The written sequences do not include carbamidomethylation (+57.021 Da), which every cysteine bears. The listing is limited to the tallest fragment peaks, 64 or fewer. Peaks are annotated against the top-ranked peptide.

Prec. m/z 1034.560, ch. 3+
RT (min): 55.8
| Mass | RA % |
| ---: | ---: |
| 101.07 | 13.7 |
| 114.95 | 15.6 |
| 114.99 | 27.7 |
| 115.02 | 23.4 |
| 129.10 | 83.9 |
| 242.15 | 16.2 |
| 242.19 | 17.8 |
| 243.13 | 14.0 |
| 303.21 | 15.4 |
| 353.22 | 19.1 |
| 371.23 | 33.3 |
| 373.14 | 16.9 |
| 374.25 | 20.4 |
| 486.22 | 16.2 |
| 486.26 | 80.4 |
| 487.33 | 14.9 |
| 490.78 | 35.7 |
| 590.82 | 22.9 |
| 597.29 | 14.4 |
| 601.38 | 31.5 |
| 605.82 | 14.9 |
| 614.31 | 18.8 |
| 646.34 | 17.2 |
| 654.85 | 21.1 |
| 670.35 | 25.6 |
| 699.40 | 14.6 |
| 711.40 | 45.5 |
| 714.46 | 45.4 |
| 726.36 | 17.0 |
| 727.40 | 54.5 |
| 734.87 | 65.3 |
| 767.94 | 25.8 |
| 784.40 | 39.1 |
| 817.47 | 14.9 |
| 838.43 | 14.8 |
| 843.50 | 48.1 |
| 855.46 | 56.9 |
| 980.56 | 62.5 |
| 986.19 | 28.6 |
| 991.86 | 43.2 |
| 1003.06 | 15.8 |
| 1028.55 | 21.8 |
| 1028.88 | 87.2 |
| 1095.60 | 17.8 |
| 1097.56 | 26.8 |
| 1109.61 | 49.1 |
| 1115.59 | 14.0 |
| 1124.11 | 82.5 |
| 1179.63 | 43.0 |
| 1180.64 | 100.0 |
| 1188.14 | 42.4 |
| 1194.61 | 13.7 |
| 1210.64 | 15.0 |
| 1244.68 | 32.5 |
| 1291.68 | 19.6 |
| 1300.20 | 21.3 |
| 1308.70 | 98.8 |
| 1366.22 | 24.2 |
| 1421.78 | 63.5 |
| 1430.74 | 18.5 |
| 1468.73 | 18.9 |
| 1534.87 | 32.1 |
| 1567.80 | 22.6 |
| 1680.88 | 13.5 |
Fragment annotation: 101.07 -> Imm-Q, 129.10 -> y1-H2O, 242.15 -> int(QL), 242.19 -> b2, 243.13 -> int(LE), 303.21 -> y2, 353.22 -> b3-H2O, 371.23 -> b3, 373.14 -> int(EDQ), 374.25 -> y3, 486.22 -> int(LEDQ), 486.26 -> b4, 487.33 -> y4, 490.78 -> y8 2+, 590.82 -> y10 2+, 597.29 -> b5-NH3, 601.38 -> y5, 605.82 -> b11 2+, 614.31 -> b5, 646.34 -> y11-NH3 2+, 654.85 -> y11 2+, 670.35 -> b12 2+, 699.40 -> a6, 711.40 -> y12 2+, 714.46 -> y6, 726.36 -> b13-NH3 2+, 727.40 -> b6, 734.87 -> b13 2+, 767.94 -> y13 2+, 784.40 -> b14 2+, 817.47 -> y14 2+, 838.43 -> b7-NH3, 843.50 -> y7, 855.46 -> b7, 980.56 -> y8, 991.86 -> y26 3+, 1003.06 -> y17 2+, 1028.55 -> prec-H2O 3+, 1028.88 -> prec-NH3 3+, 1095.60 -> y19 2+, 1097.56 -> b10, 1109.61 -> y9, 1115.59 -> y20-NH3 2+, 1124.11 -> y20 2+, 1179.63 -> y21-NH3 2+, 1180.64 -> y10, 1188.14 -> y21 2+, 1194.61 -> b21 2+, 1210.64 -> b11, 1244.68 -> y22 2+, 1291.68 -> y11-NH3, 1300.20 -> y23-NH3 2+, 1308.70 -> y11, 1366.22 -> y24 2+, 1421.78 -> y12, 1430.74 -> y25 2+, 1468.73 -> b13, 1534.87 -> y13, 1567.80 -> b14, 1680.88 -> b15
Putative IDs: {"KLEDQLQGGQLEEVILQAEHELNLARK": "very strong, 99%"}
Formula: C134H225N39O45 | Theoretical neutral mass: 3100.6517 Da | Bond coverage: 24 of 26 | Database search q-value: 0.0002 | Species: Homo sapiens | Stretches of unproven order: G9-Q10, R26-K27

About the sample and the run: Species sampled: Homo sapiens. Recorded for this sample: material: right atrium biopsy; clinical group: mitral valve regurgitation; fraction: 11. Digested with trypsin. Fragmentation: HCD; instrument: Q Exactive.